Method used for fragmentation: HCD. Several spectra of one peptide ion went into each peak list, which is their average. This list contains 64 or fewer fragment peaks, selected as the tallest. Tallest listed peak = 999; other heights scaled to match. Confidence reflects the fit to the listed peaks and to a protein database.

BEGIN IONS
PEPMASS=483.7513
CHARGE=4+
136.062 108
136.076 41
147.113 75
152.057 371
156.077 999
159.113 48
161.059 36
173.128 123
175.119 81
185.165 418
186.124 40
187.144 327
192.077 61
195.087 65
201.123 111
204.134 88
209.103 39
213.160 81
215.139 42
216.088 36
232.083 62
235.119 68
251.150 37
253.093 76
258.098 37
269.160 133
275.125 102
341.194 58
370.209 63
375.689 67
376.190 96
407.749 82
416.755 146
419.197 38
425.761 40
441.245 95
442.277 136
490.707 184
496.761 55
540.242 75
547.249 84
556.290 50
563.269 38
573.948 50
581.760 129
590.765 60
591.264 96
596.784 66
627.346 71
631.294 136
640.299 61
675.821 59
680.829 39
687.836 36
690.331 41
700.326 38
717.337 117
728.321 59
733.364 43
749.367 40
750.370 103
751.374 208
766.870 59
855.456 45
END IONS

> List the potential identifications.
IVSTQHHHHDLSVATLH
Match probability: 99%
Also possible: nothing close

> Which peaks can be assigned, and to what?
156.077 y1, 269.160 y2, 370.209 y3, 441.245 y4, 627.346 y6, 855.456 y8, 496.761 y9++, 573.948 y15+++, 213.160 b2, 596.784 b10++, 251.150 y2-H2O, 556.290 y10-H2O++, 687.836 b12-H2O++, 185.165 a2, 540.242 int QHHH

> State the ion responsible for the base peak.
Peak m/z 156.077 -> y1: the last residue (H), charge 1+.

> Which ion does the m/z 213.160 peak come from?
That's b2 at m/z 213.160, in other words the first 2 residues (IV), charge 1+.